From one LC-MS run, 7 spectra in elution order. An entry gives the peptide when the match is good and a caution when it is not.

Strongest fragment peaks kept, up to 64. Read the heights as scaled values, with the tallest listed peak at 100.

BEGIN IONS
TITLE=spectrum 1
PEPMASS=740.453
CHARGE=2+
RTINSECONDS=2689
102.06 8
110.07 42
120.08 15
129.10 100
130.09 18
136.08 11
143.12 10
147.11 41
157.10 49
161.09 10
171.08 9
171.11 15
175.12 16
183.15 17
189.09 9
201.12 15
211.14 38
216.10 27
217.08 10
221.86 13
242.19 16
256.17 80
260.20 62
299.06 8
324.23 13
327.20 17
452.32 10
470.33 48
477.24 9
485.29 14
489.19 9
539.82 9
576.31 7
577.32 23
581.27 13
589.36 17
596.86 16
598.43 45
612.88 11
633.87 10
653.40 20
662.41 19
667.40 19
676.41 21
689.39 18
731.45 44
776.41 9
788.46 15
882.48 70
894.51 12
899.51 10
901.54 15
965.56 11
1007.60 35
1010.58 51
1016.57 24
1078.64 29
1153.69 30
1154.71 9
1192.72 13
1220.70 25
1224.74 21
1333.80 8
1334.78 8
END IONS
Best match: GVVAGGGRIDKPILK
Confidence: high, 99%
Modified residues: none | Bonds covered: 7 of 14 | Termini: one end was not made by the enzyme
Peak labels: {"a2": 129.10, "y1-NH3": 130.09, "int VA-CO": 143.12, "y1": 147.11, "b2": 157.10, "int VA": 171.11, "int PI-CO": 183.15, "int PI": 211.14, "y2-H2O": 242.19, "b3": 256.17, "y2": 260.20, "int PIL": 324.23, "b4": 327.20, "y4-H2O": 452.32, "y4": 470.33, "y5": 598.43, "y12++": 612.88, "y13-H2O++": 653.40, "y13++": 662.41, "b14++": 667.40, "parent-H2O++": 731.45, "b10": 882.48, "b11": 1010.58, "y11": 1153.69, "b13": 1220.70, "y12": 1224.74, "b14": 1333.80}

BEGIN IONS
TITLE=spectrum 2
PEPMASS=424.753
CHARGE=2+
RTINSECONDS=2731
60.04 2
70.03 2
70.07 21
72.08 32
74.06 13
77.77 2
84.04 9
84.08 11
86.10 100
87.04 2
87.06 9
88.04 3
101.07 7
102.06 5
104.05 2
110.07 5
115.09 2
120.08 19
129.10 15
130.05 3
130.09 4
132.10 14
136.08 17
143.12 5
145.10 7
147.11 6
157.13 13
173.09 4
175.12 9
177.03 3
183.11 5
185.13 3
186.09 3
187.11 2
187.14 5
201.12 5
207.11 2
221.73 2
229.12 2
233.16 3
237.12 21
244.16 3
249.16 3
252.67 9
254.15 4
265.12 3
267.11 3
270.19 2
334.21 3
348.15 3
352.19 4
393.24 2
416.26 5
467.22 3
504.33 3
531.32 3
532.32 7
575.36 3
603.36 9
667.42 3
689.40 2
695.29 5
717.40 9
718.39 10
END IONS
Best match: LRYVANL
Confidence: low, 55%
Peak labels: {"imm(V)": 72.08, "imm(L/I)": 86.10, "imm(N)": 87.06, "y1": 132.10, "imm(Y)": 136.08, "int AN": 186.09, "y2-NH3": 229.12, "b2": 270.19, "a4": 504.33, "b4": 532.32, "b5": 603.36, "b6": 717.40, "y6-NH3": 718.39}

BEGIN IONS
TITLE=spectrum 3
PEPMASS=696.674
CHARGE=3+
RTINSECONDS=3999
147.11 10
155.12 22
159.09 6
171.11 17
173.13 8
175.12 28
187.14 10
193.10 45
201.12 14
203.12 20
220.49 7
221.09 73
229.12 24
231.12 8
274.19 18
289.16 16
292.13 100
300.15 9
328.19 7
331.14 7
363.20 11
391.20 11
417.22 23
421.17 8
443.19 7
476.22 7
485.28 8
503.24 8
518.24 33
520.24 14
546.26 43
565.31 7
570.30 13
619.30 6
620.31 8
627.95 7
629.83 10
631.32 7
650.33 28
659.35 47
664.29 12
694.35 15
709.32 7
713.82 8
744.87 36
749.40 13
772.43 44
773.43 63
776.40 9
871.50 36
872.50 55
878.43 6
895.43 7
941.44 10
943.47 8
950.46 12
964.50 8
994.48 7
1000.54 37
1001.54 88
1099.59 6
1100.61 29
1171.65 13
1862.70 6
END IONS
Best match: VMAEANHFIDLSQIPCNGK as its M+1 isotope
Confidence: low, 55%
Peak labels: {"y1": 147.11, "a2": 203.12, "b2": 231.12, "y5": 518.24, "y6": 631.32, "y18++": 994.48}

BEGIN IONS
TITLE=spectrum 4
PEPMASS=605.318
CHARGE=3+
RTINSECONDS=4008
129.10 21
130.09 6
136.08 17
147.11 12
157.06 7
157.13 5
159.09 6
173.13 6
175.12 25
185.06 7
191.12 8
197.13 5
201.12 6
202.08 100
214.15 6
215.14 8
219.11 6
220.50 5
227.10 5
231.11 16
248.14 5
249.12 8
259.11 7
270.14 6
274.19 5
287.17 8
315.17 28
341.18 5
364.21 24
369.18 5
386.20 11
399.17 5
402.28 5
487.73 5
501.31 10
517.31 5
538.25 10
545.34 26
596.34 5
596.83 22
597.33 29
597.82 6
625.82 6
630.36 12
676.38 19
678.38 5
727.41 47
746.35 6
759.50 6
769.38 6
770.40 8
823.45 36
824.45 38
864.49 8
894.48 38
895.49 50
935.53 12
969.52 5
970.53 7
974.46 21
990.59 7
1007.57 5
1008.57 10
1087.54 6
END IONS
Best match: LGEHPPDLDLPENLVR
Confidence: high, 99%
Modified residues: none | Bonds covered: 8 of 15 | Termini: one end was not made by the enzyme
Peak labels: {"y1": 175.12, "b4++": 219.11, "y2": 274.19, "y6++": 364.21, "b9++": 487.73, "y4": 501.31, "y5": 630.36, "y6": 727.41, "b7": 746.35, "b9": 974.46, "b10": 1087.54}

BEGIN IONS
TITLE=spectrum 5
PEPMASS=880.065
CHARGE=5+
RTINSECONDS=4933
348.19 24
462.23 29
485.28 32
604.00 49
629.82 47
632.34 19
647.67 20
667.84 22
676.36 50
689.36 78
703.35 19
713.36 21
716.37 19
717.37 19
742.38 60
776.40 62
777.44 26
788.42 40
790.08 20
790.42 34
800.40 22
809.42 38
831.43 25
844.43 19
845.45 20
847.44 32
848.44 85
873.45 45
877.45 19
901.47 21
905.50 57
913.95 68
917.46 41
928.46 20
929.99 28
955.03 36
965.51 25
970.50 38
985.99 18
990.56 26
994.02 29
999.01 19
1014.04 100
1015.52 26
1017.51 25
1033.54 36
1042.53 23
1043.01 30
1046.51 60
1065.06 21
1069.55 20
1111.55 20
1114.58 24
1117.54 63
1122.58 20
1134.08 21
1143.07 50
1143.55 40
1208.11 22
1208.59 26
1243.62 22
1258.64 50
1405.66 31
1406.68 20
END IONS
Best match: SLRVPAHISLLHVEQEVAGDDTPALQSVLESDSVREDLLR as its M+2 isotope
Confidence: fairly high, 90%
Modified residues: none | Bonds covered: 10 of 39
Peak labels: {"y8-H2O++": 485.28, "b16+++": 604.00, "y18+++": 676.36, "y12++": 716.37, "b22+++": 790.08, "y14++": 809.42, "y15++": 873.45, "b16++": 905.50, "y16++": 929.99, "b17++": 955.03, "y17++": 965.51, "b18++": 990.56, "y18++": 1014.04, "b21++": 1134.08, "y22++": 1208.11, "y23++": 1243.62}

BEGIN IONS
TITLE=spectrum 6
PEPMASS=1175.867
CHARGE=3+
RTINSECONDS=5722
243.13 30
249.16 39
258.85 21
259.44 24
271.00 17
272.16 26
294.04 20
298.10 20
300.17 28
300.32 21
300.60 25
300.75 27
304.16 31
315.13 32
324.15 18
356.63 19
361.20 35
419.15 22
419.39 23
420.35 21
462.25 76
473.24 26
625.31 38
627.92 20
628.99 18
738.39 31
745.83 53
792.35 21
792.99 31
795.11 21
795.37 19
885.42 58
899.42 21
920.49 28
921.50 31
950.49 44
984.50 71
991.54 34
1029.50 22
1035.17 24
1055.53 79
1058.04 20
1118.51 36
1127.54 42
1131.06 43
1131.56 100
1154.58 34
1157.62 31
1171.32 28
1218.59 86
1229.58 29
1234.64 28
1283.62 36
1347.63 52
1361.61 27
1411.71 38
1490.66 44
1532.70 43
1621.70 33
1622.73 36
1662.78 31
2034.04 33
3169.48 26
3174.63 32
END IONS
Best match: YIEQATVHSSMNEMLEEGQEYAVM[Oxidation]LYTWR as its M+1 isotope
Confidence: high, 99%
Modified residues: oxidation on M24 | Bonds covered: 14 of 28
Peak labels: {"a2": 249.16, "int ATV": 272.16, "int EGQ": 315.13, "y2": 361.20, "y3": 462.25, "y4": 625.31, "y5": 738.39, "b13++": 745.83, "y6": 885.42, "y7-CH4SO": 920.49, "y7-CH4SO isotope": 921.50, "y7": 984.50, "y8-CH4SO": 991.54, "b9": 1029.50, "y8": 1055.53, "y9": 1218.59, "b11-H2O": 1229.58, "y10": 1347.63, "b12": 1361.61, "b13": 1490.66, "y12": 1532.70, "b14": 1621.70}

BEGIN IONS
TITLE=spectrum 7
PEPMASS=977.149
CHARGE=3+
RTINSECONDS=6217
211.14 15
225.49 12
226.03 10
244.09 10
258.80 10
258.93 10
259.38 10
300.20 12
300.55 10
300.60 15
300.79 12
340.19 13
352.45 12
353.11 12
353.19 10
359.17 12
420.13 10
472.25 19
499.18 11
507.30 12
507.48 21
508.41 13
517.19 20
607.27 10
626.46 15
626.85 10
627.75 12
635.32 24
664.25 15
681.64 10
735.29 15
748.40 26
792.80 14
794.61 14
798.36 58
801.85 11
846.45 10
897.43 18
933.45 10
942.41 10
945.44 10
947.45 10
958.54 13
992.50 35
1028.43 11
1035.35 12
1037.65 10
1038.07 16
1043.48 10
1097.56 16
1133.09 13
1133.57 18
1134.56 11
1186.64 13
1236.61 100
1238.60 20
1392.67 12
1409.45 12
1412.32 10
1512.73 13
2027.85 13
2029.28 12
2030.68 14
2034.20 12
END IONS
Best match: DSGGEAFAPIPFGGIYLPLEVPASQCHR as its M+1 isotope
Confidence: fairly high, 90%
Modified residues: none | Bonds covered: 7 of 27
Peak labels: {"int GGE": 244.09, "int PLE": 340.19, "int PFGG": 359.17, "int PFGGI": 472.25, "b6-H2O": 499.18, "b6": 517.19, "int PFGGIY": 635.32, "b7": 664.25, "b8": 735.29, "y7": 798.36, "y8": 897.43, "b10": 945.44, "y18++": 992.50, "y21++": 1133.09, "y11": 1236.61}

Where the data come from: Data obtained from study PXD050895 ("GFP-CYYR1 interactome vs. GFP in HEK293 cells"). The sample was prepared from Homo sapiens. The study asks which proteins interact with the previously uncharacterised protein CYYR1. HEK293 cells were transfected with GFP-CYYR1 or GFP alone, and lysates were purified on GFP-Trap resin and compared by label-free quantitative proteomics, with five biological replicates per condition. Sample details: strain: HEK293; material: cell lysate; extract: GFP-Trap affinity pull-down. The digest was prepared with trypsin. Fragmentation by HCD; spectra measured on Q Exactive HF-X.